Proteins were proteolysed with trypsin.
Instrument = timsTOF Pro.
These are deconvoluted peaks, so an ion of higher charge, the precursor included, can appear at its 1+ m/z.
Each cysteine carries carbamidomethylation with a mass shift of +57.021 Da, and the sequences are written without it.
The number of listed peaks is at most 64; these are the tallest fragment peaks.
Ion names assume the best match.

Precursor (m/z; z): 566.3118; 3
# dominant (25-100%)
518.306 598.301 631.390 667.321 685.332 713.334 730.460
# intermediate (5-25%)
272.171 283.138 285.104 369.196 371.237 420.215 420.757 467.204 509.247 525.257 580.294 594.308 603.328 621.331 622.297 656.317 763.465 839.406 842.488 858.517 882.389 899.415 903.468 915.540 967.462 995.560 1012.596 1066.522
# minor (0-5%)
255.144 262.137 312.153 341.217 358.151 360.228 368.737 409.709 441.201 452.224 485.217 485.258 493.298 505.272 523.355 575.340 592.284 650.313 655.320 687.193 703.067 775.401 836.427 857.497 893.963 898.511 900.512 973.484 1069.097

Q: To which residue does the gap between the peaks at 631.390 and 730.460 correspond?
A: Here the gap is 99.070, a match for valine (V) with its residue mass of 99.068.

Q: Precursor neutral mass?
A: Taking the proton mass 1.00728 off the m/z and then multiplying by 3 gives 1695.914 Da.

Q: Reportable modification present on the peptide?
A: Yes. To be listed: oxidation on M2.

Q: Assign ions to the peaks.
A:
| m/z | ion |
|---|---|
| 272.171 | y2 +PR |
| 371.237 | y3 +V |
| 518.306 | y4 +F |
| 631.390 | y5 +L |
| 730.460 | y6 +V |
| 858.517 | y7 +Q |
| 915.540 | y8 +G |
| 1012.596 | y9 +P |
| 285.104 | b2 +HM[+15.9949] |
| 485.217 | b4 +VT |
| 598.301 | b5 +L |
| 685.332 | b6 +S |
| 839.406 | b8 +PG |
| 967.462 | b9 +Q |
| 1066.522 | b10 +V |
| 255.144 | y2-NH3 |
| 898.511 | y8-NH3 |
| 995.560 | y9-NH3 |
| 467.204 | b4-H2O |
| 580.294 | b5-H2O |
| 621.331 | b6-CH4SO |
| 667.321 | b6-H2O |
| 903.468 | b9-CH4SO |
| 525.257 | b10-NH3^2+ |
| 283.138 | int. PGQ |
| 341.217 | int. QVL |
| 360.228 | int. VLF |

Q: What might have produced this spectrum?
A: HM[+15.9949]VTLSPGQVLFVPR 99%

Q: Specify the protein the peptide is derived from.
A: HSPB1-associated protein 1 (Hspbap1, Q8BK58), residues 239 to 253.

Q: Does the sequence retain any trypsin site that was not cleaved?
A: The peptide contains none.

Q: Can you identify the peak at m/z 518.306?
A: The ion at m/z 518.306 is y4, corresponding to the last 4 residues (FVPR), charge 1+.

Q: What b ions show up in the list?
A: b2, b4, b5, b6, b8, b9 and b10.